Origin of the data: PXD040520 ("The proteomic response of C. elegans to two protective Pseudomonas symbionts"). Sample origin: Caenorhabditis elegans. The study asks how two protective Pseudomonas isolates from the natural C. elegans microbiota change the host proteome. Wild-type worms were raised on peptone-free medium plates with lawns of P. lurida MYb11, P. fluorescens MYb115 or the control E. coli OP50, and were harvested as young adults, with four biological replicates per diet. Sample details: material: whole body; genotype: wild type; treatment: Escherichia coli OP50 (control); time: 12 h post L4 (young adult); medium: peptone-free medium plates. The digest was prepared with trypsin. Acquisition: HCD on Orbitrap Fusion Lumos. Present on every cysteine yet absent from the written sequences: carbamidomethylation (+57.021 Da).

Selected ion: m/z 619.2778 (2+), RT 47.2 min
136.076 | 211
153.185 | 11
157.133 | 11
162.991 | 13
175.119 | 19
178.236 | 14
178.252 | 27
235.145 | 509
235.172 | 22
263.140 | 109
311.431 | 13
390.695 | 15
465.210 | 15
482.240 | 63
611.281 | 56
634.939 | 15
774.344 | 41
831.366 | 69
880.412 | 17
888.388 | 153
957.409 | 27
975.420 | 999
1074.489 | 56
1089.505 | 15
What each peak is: 175.119 (y(1) +R), 482.240 (y(4) +SGY), 611.281 (y(5) +E), 774.344 (y(6) +Y), 831.366 (y(7) +G), 888.388 (y(8) +G), 975.420 (y(9) +S), 1074.489 (y(10) +V), 263.140 (b(2) +YV), 465.210 (y(4)-NH3), 957.409 (y(9)-H2O), 235.145 (a(2)), 136.076 (immonium Y)
Best candidate: YVSGGYESGYR
Assignment confidence: 0.99
PTMs: none; Explained intensity: 93%; Cleavages seen: 8 of 10; Source protein: Gelsolin-like protein 1 (gsnl-1, Q21253); Residues: 114-124; Protein's organism: Caenorhabditis elegans; Observed mass: 1236.541 Da